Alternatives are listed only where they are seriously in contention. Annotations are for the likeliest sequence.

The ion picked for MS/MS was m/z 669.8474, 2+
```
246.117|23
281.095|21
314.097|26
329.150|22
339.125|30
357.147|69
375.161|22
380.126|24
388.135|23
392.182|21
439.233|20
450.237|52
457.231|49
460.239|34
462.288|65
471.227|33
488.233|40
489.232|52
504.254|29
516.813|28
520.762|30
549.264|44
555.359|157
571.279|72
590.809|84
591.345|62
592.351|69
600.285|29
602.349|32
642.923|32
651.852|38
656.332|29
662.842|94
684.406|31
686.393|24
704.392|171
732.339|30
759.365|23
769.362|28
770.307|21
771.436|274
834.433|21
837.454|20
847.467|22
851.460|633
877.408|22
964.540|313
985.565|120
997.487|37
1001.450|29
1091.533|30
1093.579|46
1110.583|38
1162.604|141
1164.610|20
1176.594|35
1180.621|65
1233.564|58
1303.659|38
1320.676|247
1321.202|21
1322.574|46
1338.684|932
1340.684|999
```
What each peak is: b4-H2O = 357.147; a5 = 460.239; y3 = 462.288; b5 = 488.233; y9^2 = 590.809; y5-H2O = 686.393; y5 = 704.392; y6-NH3 = 834.433; y6 = 851.460; b8 = 877.408; y7 = 964.540; b9 = 1091.533; y8 = 1093.579; y9-H2O = 1162.604; y9 = 1180.621; precursor = 1338.684
Leading candidate: ASSELFNQK[hydroxyisobutyryl]TK [likely, 80%]; ASSELFNQKTK[hydroxyisobutyryl] [unlikely, 5%]
Protein: Hydroxymethylglutaryl-CoA synthase, cytoplasmic (Hmgcs1, Q8JZK9)
Location: 322-332
Protein's organism: Mus musculus

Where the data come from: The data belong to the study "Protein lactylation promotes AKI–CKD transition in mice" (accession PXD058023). Material from Mus musculus was analysed. Sample conditions: material: kidney. Proteins were digested with trypsin. Spectrometer: timsTOF Pro. Where isotope peaks gave a fragment's charge, it was converted to its singly charged m/z.